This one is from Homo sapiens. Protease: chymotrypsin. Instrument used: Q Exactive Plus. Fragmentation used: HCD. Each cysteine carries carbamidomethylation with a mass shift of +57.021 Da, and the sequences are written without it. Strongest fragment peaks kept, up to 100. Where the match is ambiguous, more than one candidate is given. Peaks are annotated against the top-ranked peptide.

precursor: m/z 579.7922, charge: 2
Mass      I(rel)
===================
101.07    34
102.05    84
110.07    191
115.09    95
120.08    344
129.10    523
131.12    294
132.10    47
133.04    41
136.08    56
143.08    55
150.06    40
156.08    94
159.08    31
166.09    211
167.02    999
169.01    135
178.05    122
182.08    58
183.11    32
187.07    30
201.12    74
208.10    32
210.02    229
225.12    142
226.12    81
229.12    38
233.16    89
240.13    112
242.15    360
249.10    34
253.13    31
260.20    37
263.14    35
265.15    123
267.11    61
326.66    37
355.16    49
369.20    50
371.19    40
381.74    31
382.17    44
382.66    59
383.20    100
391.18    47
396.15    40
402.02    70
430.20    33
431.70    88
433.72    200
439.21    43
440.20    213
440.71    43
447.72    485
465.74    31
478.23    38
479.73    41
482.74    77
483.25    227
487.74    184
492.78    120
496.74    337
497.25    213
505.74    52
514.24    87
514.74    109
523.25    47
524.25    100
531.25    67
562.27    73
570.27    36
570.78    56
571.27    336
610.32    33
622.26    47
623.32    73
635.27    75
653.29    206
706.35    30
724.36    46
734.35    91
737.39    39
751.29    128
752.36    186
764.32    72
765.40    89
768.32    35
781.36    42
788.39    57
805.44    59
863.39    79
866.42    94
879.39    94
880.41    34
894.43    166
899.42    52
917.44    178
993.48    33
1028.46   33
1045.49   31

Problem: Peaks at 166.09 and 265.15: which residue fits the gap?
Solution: The separation is 99.06, consistent with valine (V) at residue mass 99.07.

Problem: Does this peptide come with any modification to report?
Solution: Negative.

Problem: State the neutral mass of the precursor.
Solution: That works out to 1157.570 Da: (m/z − 1.00728) × 2.

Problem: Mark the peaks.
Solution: imm Q 101.07, imm E 102.05, imm H 110.07, imm F 120.08, y1 166.09, b2-NH3 225.12, b2 242.15, y2 265.15, b3 371.19, b6(2+) 383.20, int. EHE 396.15, b7-NH3(2+) 439.21, b7(2+) 447.72, b8(2+) 497.25, y8-H2O(2+) 514.24, y8-NH3(2+) 514.74, y8(2+) 523.25, int. EKEH 524.25, y4 531.25, precursor-H2O(2+) 570.78, b5-H2O 610.32, b6 765.40, y6 788.39, b7 894.43, y7-H2O 899.42, y7 917.44, y8-NH3 1028.46, y8 1045.49

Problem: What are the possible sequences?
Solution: LQEKEHEVF 99%